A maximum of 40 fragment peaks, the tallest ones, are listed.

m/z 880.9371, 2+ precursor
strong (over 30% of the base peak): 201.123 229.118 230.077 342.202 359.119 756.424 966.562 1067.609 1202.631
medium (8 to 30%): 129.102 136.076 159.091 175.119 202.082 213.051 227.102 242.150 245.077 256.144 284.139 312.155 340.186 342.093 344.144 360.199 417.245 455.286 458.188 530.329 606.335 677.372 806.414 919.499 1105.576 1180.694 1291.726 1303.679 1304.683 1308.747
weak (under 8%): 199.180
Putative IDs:
1. NDEVTPWIEAFVNAR - 99%
Mods: none
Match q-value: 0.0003
Neutral mass: 1759.860 Da
Order not fixed by the main ion series: N1-D2, F11-V12, N13-A14
Annotation: 159.09 (imm. W); 175.12 (y1); 201.12 (VT internal); 202.08 (a2); 213.05 (b2-NH3); 229.12 (EV internal); 230.08 (b2); 245.08 (DE internal); 256.14 (PW-CO internal); 284.14 (PW internal); 342.09 (b3-NH3); 344.14 (DEV internal); 359.12 (b3); 360.20 (y3); 458.19 (b4); 606.34 (y5); 677.37 (y6); 806.41 (y7); 919.50 (y8); 1105.58 (y9); 1202.63 (y10); 1303.68 (y11); 1304.68 (y11 isotope)

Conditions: Protease used: trypsin. Spectra were recorded on Q Exactive using HCD fragmentation.